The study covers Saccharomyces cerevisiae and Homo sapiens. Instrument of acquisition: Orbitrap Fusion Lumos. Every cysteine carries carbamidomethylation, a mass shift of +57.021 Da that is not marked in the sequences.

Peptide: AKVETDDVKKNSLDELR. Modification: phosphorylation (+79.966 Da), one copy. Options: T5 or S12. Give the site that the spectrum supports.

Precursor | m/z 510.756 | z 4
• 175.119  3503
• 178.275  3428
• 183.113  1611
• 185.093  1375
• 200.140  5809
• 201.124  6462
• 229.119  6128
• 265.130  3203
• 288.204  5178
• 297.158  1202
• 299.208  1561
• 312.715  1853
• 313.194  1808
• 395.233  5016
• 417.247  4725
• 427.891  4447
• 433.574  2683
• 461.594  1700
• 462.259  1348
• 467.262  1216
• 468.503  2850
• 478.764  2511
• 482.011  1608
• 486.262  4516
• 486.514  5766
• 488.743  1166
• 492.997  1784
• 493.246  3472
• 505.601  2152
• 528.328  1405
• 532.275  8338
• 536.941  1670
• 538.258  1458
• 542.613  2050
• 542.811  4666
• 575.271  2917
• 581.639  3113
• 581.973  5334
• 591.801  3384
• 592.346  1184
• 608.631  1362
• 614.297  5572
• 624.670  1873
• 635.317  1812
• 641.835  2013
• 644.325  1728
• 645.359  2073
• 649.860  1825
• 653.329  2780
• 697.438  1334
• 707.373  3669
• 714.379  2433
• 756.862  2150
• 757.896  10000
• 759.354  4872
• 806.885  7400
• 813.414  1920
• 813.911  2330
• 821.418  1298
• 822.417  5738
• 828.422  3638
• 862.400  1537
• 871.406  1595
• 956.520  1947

The location is S12: AKVETDDVKKNS(ph)LDELR. Take y10^3 at 427.891, y9^2 at 591.801 and b7 at 759.354: this evidence fits S12 and not T5.

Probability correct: 0.99
Assignments: y1 = 175.119 | y2 = 288.204 | y3 = 417.247 | y4 = 532.275 | y5 = 645.359 | y9^2 = 591.801 | y10^3 = 427.891 | y13^2 = 806.885 | y13^3 = 538.258 | y14^2 = 871.406 | y15^3 = 614.297 | y16^4 = 492.997 | b2 = 200.140 | b3 = 299.208 | b6 = 644.325 | b7 = 759.354 | y6-H3PO4 = 714.379 | y7-H3PO4 = 828.422 | y8-H3PO4 = 956.520 | y8-H3PO4^2 = 478.764 | y9-H3PO4^2 = 542.811 | y10-H3PO4^2 = 592.346 | y11-H3PO4^2 = 649.860 | y12-H3PO4^2 = 707.373 | y13-H3PO4^2 = 757.896 | y14-H3PO4^2 = 822.417 | y14-H2O^2 = 862.400 | b2-NH3 = 183.113 | p-H3PO4^4 = 486.262 | internal VE-CO = 201.124 | internal VE = 229.119 | p-H3PO4^4+i = 486.514 | y16^4+i = 493.246